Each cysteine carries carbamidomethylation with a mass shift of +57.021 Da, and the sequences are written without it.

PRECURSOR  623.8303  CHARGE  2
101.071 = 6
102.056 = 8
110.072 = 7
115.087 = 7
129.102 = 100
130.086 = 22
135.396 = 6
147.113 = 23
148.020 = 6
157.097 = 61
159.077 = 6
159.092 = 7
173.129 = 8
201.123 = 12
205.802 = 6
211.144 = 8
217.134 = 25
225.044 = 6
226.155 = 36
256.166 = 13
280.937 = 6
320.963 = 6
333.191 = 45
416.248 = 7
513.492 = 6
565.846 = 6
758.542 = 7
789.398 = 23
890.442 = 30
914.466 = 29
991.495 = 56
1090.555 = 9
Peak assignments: 147.11 (y1 +K) | 333.19 (y2 +W) | 789.40 (y6) | 890.44 (y7 +T) | 991.50 (y8 +T) | 1090.56 (y9 +V) | 157.10 (b2 +GV) | 256.17 (b3 +V) | 914.47 (b9) | 130.09 (y1-NH3) | 129.10 (a2) | 159.08 (int TG) | 173.13 (int VT-CO) | 201.12 (int VT) | 101.07 (Q immonium) | 159.09 (W immonium)
ID: GVVTTGQRDWK [0.99]
Modified residues: none
Precursor error: -0.4 ppm
Matched intensity: 75%
Species: Mus musculus
Measured neutral mass: 1245.646 Da
Order taken from the database: G1-V2, G6-D9

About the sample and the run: Organisms in this study: Homo sapiens and Mus musculus. Conditions of this sample: strain: Pan02 (pancreatic cancer cell line); material: exosomes from cell culture supernatant; extract: sequential ultracentrifugation, tryptic digest. Proteolysis: trypsin. Fragmented by HCD.